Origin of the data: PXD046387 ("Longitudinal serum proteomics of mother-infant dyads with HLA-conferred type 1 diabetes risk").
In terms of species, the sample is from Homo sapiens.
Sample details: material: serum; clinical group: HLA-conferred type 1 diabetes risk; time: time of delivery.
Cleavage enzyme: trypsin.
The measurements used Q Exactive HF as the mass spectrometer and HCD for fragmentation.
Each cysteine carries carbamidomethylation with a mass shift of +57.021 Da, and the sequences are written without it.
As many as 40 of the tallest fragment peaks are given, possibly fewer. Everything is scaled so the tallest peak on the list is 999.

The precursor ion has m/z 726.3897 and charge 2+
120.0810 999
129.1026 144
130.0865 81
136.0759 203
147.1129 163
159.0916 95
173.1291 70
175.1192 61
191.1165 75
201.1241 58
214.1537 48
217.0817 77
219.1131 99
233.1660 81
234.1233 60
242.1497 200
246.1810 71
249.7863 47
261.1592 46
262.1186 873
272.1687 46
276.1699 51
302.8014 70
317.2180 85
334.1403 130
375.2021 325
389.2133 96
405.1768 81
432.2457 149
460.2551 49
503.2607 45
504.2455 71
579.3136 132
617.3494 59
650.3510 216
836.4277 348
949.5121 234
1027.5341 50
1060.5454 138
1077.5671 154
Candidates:
- [Carbamyl]-AFIQLWAFDAVK	0.85
- anything else	0.15
PTMs: carbamylation on the N-terminus
Calculated monoisotopic mass: 1450.7609 Da
Protein: Protein AMBP (AMBP, P02760)
Location: 298-309
Assigned peaks: 147.1129: y1 | 246.1810: y2 | 317.2180: y3 | 432.2457: y4 | 579.3136: y5 | 650.3510: y6 | 836.4277: y7 | 949.5121: y8 | 1077.5671: y9 | 262.1186: b2 | 375.2021: b3 | 503.2607: b4 | 129.1026: y1-H2O | 130.0865: y1-NH3 | 1060.5454: y9-NH3 | 234.1233: a2 | 191.1165: int AF-CO | 214.1537: int IQ-CO | 219.1131: int AF | 233.1660: int FI-CO | 242.1497: int IQ | 261.1592: int FI | 334.1403: int AFD | 405.1768: int AFDA | 120.0810: immonium F | 159.0916: immonium W